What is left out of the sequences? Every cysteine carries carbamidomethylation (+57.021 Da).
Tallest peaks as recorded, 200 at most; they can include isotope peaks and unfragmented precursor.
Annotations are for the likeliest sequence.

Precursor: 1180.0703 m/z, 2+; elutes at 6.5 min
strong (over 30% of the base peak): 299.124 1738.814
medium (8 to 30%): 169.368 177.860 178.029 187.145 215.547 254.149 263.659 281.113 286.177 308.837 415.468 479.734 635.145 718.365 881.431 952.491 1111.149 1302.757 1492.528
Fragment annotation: 718.37 (y6), 881.43 (y7), 952.49 (y8), 1738.81 (y15)
Top hit: SATTLFGSGWNWVAYNLDTQK [60%]
Measured neutral mass: 2358.126 Da

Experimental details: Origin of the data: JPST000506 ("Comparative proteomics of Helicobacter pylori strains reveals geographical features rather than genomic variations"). Sample conditions: organism: Helicobacter pylori. Digest: trypsin.